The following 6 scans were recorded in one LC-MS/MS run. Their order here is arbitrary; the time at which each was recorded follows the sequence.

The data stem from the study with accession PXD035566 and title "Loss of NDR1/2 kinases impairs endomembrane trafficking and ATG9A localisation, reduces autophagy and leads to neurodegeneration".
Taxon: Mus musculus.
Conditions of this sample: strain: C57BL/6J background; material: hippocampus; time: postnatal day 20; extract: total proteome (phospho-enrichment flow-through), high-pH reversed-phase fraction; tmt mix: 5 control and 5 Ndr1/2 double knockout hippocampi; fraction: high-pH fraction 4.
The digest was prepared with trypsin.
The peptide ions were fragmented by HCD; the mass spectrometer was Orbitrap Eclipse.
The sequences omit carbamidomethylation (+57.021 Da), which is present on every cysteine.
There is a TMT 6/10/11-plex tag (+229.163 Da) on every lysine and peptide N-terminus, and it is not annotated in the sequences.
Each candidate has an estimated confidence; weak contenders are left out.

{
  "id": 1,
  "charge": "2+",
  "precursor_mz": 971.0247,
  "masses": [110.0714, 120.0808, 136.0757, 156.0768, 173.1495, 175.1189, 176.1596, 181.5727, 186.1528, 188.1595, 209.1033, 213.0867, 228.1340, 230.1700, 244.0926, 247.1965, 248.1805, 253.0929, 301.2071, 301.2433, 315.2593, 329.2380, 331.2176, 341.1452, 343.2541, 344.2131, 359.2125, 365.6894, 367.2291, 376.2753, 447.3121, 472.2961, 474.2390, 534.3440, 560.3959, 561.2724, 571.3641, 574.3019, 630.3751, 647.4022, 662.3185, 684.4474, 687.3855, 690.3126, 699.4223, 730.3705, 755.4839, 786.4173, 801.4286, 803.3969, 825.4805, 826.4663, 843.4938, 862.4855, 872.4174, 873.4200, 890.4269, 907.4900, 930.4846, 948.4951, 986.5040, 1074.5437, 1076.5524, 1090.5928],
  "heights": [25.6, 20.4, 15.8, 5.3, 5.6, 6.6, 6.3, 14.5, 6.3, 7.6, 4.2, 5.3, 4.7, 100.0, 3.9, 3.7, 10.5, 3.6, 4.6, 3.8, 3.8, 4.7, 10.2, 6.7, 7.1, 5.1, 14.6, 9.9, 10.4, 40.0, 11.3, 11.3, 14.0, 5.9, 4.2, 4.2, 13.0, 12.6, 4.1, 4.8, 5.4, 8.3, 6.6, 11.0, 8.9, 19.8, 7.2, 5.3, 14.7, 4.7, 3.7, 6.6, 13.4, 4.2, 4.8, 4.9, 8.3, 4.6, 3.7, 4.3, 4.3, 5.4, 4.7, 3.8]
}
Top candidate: EDSELSIAFCLAK (firm, 99%)
Annotation: 376.2753 y1+; 447.3121 y2+; 560.3959 y3+; 359.2125 b1+; 474.2390 b2+; 561.2724 b3+; 690.3126 b4+; 803.3969 b5+; 890.4269 b6+; 1074.5437 b8+; 872.4174 b6-H2O+; 331.2176 a1+; 662.3185 a4+; 120.0808 imm(F); 230.1700 cleaved tag; 873.4200 b6-H2O+ iso1
RT: 130.6 min

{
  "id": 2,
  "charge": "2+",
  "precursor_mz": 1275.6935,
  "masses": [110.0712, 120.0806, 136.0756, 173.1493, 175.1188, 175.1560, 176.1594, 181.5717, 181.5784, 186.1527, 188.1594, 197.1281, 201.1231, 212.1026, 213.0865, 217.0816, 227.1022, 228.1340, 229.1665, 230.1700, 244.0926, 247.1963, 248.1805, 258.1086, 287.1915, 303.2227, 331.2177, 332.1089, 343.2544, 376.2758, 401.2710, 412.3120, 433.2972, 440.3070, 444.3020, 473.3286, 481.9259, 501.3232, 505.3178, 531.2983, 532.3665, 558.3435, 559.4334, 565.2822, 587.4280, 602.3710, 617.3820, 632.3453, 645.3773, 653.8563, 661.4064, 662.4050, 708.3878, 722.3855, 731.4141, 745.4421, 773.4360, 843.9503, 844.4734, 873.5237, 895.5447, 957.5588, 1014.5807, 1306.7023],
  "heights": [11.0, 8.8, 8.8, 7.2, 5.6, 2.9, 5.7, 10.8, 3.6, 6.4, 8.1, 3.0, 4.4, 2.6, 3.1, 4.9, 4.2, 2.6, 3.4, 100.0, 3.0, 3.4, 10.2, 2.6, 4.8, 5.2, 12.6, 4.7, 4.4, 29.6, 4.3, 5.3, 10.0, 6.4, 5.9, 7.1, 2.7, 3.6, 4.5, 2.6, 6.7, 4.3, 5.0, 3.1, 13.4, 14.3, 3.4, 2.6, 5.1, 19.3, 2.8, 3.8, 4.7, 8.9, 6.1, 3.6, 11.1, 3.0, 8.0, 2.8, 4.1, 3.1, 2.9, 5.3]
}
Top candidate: TLGGSQALGLDSEIGNFEVGK (firm, 99%)
Annotation: 376.2758 y1+; 433.2972 y2+; 532.3665 y3+; 661.4064 y4+; 331.2177 b1+; 444.3020 b2+; 501.3232 b3+; 558.3435 b4+; 645.3773 b5+; 773.4360 b6+; 844.4734 b7+; 957.5588 b8+; 1014.5807 b9+; 303.2227 a1+; 473.3286 a3+; 617.3820 a5+; 745.4421 a6+; 228.1340 internal LGG; 332.1089 internal DSE; 120.0806 imm(F); 230.1700 cleaved tag
RT: 130.5 min

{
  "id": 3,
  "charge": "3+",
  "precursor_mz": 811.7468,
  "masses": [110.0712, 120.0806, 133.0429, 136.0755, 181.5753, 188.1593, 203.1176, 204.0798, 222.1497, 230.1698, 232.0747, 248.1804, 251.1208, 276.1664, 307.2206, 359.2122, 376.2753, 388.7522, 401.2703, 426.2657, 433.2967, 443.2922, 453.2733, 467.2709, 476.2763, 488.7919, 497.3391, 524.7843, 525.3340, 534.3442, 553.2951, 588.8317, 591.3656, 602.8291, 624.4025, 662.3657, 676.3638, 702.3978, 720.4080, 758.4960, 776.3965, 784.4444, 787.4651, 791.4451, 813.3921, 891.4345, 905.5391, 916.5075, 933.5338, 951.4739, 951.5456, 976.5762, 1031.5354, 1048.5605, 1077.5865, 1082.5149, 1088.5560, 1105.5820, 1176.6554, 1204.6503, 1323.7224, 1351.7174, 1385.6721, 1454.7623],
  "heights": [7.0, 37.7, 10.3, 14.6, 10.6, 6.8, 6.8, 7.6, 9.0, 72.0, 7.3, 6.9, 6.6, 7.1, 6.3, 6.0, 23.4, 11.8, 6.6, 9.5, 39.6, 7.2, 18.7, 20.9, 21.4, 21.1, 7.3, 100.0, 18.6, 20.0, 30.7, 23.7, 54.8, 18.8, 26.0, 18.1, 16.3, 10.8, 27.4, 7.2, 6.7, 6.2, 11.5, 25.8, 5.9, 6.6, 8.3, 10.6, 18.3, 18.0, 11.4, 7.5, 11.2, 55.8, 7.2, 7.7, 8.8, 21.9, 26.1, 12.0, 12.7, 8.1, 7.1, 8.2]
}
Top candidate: GRVVYEN[Deamidated]GVFMCAEGTGK (firm, 99%)
Annotation: 376.2753 y1+; 433.2967 y2+; 534.3442 y3+; 591.3656 y4+; 720.4080 y5+; 791.4451 y6+; 951.4739 y7+; 1082.5149 y8+; 1385.6721 y11+; 443.2922 b2+; 222.1497 b2++; 933.5338 b6+; 467.2709 b6++; 1048.5605 b7+; 524.7843 b7++; 1105.5820 b8+; 553.2951 b8++; 1204.6503 b9+; 602.8291 b9++; 1351.7174 b10+; 676.3638 b10++; 702.3978 y5-H2O+; 426.2657 b2-NH3+; 525.3340 b3-NH3+; 624.4025 b4-NH3+; 787.4651 b5-NH3+; 916.5075 b6-NH3+; 1031.5354 b7-NH3+; 1088.5560 b8-NH3+; 813.3921 b12-NH3++; 905.5391 a6+; 1077.5865 a8+; 1176.6554 a9+; 1323.7224 a10+; 204.0798 internal CA-CO; 232.0747 internal CA; 120.0806 imm(F); 133.0429 imm(C(cam)); 136.0755 imm(Y); 230.1698 cleaved tag
RT: 82.2 min

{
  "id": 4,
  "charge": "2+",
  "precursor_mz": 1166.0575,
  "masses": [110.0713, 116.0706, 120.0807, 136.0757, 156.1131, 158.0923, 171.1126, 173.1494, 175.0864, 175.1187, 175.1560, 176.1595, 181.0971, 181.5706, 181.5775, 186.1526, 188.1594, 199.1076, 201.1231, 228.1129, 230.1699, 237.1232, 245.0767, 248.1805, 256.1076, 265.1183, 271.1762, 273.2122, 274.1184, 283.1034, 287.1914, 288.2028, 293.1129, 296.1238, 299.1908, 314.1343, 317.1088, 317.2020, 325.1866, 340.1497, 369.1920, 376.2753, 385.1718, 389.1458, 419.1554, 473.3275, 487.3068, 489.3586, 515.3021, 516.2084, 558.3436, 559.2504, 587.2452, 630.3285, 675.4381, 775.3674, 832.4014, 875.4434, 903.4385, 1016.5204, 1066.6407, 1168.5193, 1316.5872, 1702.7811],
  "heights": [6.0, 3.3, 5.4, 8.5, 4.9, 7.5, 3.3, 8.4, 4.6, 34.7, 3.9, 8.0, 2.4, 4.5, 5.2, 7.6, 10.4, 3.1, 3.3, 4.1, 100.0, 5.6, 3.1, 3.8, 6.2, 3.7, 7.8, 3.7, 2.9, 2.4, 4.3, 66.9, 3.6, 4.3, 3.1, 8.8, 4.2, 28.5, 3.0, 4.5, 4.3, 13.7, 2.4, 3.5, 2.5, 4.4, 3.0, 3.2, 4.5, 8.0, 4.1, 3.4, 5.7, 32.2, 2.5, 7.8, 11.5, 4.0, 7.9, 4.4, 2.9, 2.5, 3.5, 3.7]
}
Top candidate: SPTDW[Oxidation]ALFTYEGNSNDIR (good, 90%)
Annotation: 175.1187 y1+; 288.2028 y2+; 775.3674 y7+; 1168.5193 y10+; 317.2020 b1+; 515.3021 b3+; 630.3285 b4+; 832.4014 b5+; 903.4385 b6+; 1016.5204 b7+; 158.0923 y1-NH3+; 271.1762 y2-NH3+; 487.3068 a3+; 875.4434 a6+; 171.1126 internal PT-CO; 181.0971 internal PT-H2O; 199.1076 internal PT; 237.1232 internal TY-CO; 265.1183 internal TY; 274.1184 internal W[Oxidation]A; 293.1129 internal YE; 296.1238 internal PTD-H2O; 314.1343 internal PTD; 317.1088 internal SND; 389.1458 internal DW[Oxidation]A; 419.1554 internal TDW[Oxidation]; 516.2084 internal PTDW[Oxidation]; 587.2452 internal PTDW[Oxidation]A; 120.0807 imm(F); 136.0757 imm(Y); 230.1699 cleaved tag
RT: 116.2 min

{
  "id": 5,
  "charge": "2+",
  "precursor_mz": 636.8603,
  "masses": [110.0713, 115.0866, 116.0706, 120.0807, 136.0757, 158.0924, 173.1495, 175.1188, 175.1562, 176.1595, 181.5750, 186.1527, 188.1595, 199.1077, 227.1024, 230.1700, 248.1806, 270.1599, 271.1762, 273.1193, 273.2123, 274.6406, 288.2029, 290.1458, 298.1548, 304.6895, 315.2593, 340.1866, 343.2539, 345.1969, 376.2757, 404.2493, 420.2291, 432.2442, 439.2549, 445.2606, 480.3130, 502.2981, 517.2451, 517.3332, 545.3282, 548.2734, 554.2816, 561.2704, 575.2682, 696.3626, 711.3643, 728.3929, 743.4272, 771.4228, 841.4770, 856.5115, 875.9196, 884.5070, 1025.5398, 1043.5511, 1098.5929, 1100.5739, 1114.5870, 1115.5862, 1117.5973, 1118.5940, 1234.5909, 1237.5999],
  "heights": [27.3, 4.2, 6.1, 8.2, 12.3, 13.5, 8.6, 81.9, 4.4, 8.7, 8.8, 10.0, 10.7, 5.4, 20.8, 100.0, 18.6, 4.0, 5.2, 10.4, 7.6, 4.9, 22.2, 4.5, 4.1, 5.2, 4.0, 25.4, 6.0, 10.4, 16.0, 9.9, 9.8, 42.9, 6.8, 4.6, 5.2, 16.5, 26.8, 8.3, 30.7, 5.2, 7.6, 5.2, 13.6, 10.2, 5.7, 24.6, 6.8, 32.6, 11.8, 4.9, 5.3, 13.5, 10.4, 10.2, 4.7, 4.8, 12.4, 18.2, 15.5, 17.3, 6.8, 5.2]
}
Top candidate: W[Oxidation]LPELVDR (good, 90%)
Annotation: 175.1188 y1+; 290.1458 y2+; 502.2981 y4+; 728.3929 y6+; 841.4770 y7+; 432.2442 b1+; 545.3282 b2+; 771.4228 b4+; 884.5070 b5+; 1098.5929 b7+; 158.0924 y1-NH3+; 273.1193 y2-NH3+; 711.3643 y6-NH3+; 404.2493 a1+; 517.3332 a2+; 743.4272 a4+; 856.5115 a5+; 340.1866 internal LPE; 439.2549 internal PELV; 554.2816 internal PELVD; 230.1700 cleaved tag
RT: 99.2 min

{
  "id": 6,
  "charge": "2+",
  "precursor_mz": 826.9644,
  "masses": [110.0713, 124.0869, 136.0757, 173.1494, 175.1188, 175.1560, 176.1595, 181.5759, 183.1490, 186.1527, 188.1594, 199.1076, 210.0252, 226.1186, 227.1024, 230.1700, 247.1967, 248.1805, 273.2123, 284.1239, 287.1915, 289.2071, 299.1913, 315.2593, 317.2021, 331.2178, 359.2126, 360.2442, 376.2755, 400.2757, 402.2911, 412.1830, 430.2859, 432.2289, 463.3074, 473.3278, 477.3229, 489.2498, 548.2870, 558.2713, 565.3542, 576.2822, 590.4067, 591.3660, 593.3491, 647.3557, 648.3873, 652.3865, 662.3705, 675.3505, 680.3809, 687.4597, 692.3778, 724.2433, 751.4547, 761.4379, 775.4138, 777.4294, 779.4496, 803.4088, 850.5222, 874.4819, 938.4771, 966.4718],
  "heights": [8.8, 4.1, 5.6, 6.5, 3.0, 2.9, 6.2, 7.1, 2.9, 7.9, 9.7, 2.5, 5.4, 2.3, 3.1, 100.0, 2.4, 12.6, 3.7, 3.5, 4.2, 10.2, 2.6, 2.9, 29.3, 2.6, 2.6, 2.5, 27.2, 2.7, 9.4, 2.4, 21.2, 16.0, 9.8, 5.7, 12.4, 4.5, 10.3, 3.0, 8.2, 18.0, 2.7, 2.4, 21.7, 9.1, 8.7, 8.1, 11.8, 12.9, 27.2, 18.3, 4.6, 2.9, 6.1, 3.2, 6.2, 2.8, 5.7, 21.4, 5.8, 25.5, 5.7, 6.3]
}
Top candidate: SLYSVPEGQSK (firm, 99%)
Annotation: 376.2755 y1+; 463.3074 y2+; 591.3660 y3+; 648.3873 y4+; 777.4294 y5+; 874.4819 y6+; 317.2021 b1+; 430.2859 b2+; 593.3491 b3+; 680.3809 b4+; 779.4496 b5+; 662.3705 b4-H2O+; 761.4379 b5-H2O+; 289.2071 a1+; 402.2911 a2+; 565.3542 a3+; 652.3865 a4+; 751.4547 a5+; 284.1239 internal PEG; 412.1830 internal PEGQ; 136.0757 imm(Y); 230.1700 cleaved tag
RT: 66.2 min